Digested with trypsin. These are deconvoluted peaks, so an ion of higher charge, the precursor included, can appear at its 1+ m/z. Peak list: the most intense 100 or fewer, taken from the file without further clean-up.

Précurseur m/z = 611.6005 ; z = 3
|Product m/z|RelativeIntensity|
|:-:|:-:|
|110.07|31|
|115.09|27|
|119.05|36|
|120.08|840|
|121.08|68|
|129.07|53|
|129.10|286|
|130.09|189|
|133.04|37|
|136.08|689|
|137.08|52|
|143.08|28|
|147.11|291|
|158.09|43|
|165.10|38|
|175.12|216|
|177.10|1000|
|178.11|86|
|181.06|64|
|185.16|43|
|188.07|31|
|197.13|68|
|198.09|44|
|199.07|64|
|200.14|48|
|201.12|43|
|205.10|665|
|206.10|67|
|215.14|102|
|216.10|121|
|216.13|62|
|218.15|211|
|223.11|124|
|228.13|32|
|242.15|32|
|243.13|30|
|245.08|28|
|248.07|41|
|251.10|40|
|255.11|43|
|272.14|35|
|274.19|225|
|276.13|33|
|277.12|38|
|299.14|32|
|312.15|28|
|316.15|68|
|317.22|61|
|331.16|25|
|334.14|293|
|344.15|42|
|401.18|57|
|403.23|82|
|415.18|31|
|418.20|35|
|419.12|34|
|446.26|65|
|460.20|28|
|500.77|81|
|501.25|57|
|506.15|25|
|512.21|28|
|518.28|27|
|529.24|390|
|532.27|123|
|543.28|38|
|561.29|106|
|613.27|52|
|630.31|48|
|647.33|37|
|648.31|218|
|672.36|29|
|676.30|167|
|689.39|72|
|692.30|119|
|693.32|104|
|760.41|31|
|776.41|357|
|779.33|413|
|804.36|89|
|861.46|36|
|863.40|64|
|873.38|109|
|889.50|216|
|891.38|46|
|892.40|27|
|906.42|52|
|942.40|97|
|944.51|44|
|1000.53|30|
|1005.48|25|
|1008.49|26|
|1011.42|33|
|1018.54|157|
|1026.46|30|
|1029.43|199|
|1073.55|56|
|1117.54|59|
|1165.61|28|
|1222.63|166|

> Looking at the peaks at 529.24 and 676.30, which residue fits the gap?
Gap 147.06: phenylalanine (F), residue mass 147.07.

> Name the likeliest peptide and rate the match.
DREQFQSYSC[Carbamidomethyl]EEVR, secure, 99%

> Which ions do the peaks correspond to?
120.08: imm F, 121.08: imm F isotope, 133.04: imm C(cam), 136.08: imm Y, 137.08: imm Y isotope, 158.09: y1-NH3, 175.12: y1, 255.11: b2-NH3, 272.14: b2, 274.19: y2, 401.18: b3, 403.23: y3, 419.12: internal C[Carbamidomethyl]EE, 506.15: internal SC[Carbamidomethyl]EE, 512.21: b4-NH3, 529.24: b4, 532.27: y4, 648.31: a5, 676.30: b5, 692.30: y5, 779.33: y6, 804.36: b6, 873.38: b7-H2O, 942.40: y7, 1011.42: y8-H2O, 1029.43: y8

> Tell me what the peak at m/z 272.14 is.
Assignment for m/z 272.14: b2, i.e. the first 2 residues (DR), charge 1+.

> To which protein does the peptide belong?
SFRICE_005946 (SFRICE_005946, A0A2H1VB58, Spodoptera frugiperda), residues 694 to 707 (shared; other genes: 1).

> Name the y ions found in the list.
y1, y2, y3, y4, y5, y6, y7 and y8.